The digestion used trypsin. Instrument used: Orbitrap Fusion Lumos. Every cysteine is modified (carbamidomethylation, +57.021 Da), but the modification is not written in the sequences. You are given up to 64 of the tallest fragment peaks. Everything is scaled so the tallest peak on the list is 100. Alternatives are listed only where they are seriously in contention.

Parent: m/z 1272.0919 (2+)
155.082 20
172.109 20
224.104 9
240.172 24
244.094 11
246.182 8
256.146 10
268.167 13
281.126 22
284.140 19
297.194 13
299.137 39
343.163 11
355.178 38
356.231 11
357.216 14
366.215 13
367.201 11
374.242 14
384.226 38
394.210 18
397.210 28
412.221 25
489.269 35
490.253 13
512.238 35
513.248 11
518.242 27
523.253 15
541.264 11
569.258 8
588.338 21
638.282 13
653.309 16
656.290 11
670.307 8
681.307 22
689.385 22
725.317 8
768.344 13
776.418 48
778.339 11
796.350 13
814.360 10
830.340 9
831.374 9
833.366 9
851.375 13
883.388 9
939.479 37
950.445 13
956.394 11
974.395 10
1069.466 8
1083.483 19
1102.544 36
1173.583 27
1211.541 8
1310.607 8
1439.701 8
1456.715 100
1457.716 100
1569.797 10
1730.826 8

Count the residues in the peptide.
It contains 23 residues.

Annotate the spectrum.
- 246.182: y(2) +VK
- 374.242: y(3) +Q
- 489.269: y(4) +D
- 588.338: y(5) +V
- 689.385: y(6) +T
- 776.418: y(7) +S
- 939.479: y(8) +Y
- 1102.544: y(9) +Y
- 1173.583: y(10) +A
- 1456.715: y(12) +PW
- 1569.797: y(13) +I
- 299.137: b(4)
- 412.221: b(5) +I
- 541.264: b(6) +E
- 656.290: b(7) +D
- 814.360: b(9) +SA
- 974.395: b(10) +C
- 356.231: y(3)-H2O
- 357.216: y(3)-NH3
- 1439.701: y(12)-NH3
- 224.104: b(3)-H2O
- 281.126: b(4)-H2O
- 394.210: b(5)-H2O
- 523.253: b(6)-H2O
- 638.282: b(7)-H2O
- 725.317: b(8)-H2O
- 796.350: b(9)-H2O
- 1069.466: b(11)-H2O
- 384.226: a(5)
- 155.082: int GP
- 244.094: int DQ
- 256.146: int PW-CO
- 268.167: int PGI
- 284.140: int PW
- 343.163: int VDQ
- 355.178: int PWA
- 397.210: int PGIE
- 512.238: int PGIED
- 518.242: int PWAY
- 681.307: int PWAYY
- 768.344: int PWAYYS
- 1457.716: y(12) iso1

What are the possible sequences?
- SGPGIEDSACIPWAYYSTVDQVK - 0.99

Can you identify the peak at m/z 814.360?
m/z 814.360 corresponds to b(9), i.e. the first 9 residues (SGPGIEDSA), charge 1+.

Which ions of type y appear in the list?
y2, y3, y4, y5, y6, y7, y8, y9, y10, y12 and y13.